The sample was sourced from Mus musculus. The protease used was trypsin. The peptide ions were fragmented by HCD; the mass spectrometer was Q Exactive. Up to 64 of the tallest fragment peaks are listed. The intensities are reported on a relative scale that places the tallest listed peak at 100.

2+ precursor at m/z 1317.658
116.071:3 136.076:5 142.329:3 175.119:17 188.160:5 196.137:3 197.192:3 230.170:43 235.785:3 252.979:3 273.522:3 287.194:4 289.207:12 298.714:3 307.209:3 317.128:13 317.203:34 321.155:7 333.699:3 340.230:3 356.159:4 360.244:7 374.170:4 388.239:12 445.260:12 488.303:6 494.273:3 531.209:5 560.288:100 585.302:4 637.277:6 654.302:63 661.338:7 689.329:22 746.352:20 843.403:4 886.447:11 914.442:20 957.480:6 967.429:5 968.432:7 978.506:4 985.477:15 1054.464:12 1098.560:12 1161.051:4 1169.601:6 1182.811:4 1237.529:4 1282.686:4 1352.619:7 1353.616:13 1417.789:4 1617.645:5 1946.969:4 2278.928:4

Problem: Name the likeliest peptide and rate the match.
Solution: [+229.1629]-SAGDEGPAALAIVQASPTDC[+57.0215]GVYR
Reliability: firm, 99%
Competing matches: n/a

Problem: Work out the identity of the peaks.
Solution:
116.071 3 ?
136.076 5 Imm-Y
142.329 3 ?
175.119 17 y1
188.160 5 ?
196.137 3 ?
197.192 3 ?
230.170 43 cleaved tag
235.785 3 ?
252.979 3 ?
273.522 3 ?
287.194 4 ?
289.207 12 a1
298.714 3 ?
307.209 3 ?
317.128 13 internal-C[+57.0215]GV
317.203 34 b1
321.155 7 y2-NH3
333.699 3 ?
340.230 3 ?
356.159 4 ?
360.244 7 a2
374.170 4 ?
388.239 12 b2
445.260 12 b3
488.303 6 ?
494.273 3 y4
531.209 5 ?
560.288 100 b4
585.302 4 ?
637.277 6 y5-NH3
654.302 63 y5
661.338 7 a5
689.329 22 b5
746.352 20 b6
843.403 4 b7
886.447 11 a8
914.442 20 b8
957.480 6 a9
967.429 5 y8
968.432 7 ?
978.506 4 ?
985.477 15 b9
1054.464 12 y9
1098.560 12 b10
1161.051 4 ?
1169.601 6 b11
1182.811 4 ?
1237.529 4 ?
1282.686 4 b12
1352.619 7 y12
1353.616 13 ?
1417.789 4 ?
1617.645 5 ?
1946.969 4 ?
2278.928 4 ?

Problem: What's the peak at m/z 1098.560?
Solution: Peak m/z 1098.560 -> b10: the first 10 residues (SAGDEGPAAL), charge 1+.

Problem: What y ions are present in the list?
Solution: y1, y4, y5, y8, y9 and y12.